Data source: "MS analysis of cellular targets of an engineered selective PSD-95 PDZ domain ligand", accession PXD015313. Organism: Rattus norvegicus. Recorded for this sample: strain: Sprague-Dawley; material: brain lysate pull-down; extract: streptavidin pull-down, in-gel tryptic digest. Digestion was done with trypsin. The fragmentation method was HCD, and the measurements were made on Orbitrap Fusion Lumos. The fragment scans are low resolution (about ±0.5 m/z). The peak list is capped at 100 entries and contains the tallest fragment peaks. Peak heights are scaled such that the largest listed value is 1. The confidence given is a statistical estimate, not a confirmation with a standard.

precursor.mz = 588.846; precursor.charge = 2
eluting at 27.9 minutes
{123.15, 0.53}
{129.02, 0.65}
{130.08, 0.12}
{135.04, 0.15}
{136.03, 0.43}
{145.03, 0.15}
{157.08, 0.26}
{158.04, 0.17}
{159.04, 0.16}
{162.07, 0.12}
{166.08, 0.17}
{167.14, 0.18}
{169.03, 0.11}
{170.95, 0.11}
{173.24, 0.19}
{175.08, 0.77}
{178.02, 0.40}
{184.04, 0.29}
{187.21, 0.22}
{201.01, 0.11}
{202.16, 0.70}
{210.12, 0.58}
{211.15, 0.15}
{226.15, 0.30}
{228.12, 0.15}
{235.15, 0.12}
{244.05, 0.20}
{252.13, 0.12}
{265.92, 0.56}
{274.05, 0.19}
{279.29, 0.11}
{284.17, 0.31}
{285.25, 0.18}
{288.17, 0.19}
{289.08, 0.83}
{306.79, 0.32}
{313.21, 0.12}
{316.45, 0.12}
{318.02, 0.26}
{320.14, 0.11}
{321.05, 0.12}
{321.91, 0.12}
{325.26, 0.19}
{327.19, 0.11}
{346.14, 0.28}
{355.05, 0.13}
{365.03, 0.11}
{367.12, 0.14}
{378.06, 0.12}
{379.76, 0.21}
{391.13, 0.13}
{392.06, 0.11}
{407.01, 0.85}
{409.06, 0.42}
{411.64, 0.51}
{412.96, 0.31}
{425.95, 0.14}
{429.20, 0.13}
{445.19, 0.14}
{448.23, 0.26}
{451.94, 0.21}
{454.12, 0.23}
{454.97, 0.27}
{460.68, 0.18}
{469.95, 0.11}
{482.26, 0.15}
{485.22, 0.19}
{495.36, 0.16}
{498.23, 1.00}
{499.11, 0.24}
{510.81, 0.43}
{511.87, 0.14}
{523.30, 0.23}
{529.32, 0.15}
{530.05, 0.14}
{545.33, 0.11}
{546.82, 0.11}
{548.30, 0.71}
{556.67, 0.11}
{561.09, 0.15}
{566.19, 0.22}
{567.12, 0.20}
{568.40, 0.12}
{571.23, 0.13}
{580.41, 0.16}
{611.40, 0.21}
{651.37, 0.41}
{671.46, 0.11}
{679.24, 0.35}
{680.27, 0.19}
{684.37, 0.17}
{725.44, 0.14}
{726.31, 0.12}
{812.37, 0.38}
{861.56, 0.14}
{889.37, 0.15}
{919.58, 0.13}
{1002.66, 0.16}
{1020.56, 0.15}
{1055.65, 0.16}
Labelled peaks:
| m/z | ion |
|---|---|
| 175.08 | y1 +R |
| 288.17 | y2 +L |
| 498.23 | y4 +PL |
| 611.40 | y5 +I |
| 725.44 | y6 +N |
| 919.58 | y7 +H[Carbamidomethyl] |
| 1020.56 | y8 +T |
| 510.81 | y8++ |
| 157.08 | b2 +GV |
| 566.19 | b5 +TH[Carbamidomethyl]N |
| 679.24 | b6 +I |
| 889.37 | b8 +PL |
| 129.02 | a2 |
| 499.11 | y4 isotope |
| 680.27 | b6 isotope |
Peptide candidates:
  GVTH[Carbamidomethyl]NIPLLR: moderate, 75%
Precursor neutral mass: 1175.677 Da